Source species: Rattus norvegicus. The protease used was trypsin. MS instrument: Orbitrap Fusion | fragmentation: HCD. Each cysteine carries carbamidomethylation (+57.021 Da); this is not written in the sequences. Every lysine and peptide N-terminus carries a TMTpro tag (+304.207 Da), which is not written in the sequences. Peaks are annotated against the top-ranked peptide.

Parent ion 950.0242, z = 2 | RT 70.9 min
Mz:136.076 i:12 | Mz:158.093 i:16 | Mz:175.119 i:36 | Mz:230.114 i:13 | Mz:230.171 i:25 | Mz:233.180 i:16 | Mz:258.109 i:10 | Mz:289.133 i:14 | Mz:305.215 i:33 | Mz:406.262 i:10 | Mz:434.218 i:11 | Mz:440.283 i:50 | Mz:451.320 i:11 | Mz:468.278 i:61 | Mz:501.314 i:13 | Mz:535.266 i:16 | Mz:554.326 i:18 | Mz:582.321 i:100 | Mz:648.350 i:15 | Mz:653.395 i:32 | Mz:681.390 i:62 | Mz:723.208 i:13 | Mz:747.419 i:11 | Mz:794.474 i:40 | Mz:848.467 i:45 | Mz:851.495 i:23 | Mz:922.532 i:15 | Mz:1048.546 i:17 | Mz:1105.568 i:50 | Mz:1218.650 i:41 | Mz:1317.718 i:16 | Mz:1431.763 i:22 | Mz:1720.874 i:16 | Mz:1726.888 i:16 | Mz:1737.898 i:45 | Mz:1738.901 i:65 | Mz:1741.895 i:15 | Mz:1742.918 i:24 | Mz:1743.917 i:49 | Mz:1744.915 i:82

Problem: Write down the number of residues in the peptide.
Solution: 14 amino acid residues.

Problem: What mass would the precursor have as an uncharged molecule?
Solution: First m/z − 1.00728, then × 2: 1898.034 Da.

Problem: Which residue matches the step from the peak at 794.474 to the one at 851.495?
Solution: The gap equals 57.021 and corresponds to glycine (G), which has a residue mass of 57.021.

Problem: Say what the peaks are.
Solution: 136.076 Y immonium, 158.093 y1-NH3, 175.119 y1, 230.114 int. TQ, 258.109 int. GAE, 289.133 y2-NH3, 305.215 tag ion, 434.218 y3, 440.283 a1, 468.278 b1, 535.266 y4, 554.326 a2, 582.321 b2, 648.350 y5, 653.395 a3, 681.390 b3, 747.419 y6, 794.474 b4, 848.467 y7, 851.495 b5, 922.532 b6, 1048.546 y9, 1105.568 y10, 1218.650 y11, 1317.718 y12, 1431.763 y13

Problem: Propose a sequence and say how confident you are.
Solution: YNVLGAETVLTQMR
Probability: 99%

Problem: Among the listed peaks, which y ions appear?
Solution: y1, y3, y4, y5, y6, y7, y9, y10, y11, y12 and y13.

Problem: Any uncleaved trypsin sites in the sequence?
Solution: Count: 0.

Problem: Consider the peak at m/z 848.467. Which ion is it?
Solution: The signal at m/z 848.467 corresponds to y7, namely the last 7 residues (TVLTQMR), charge 1+.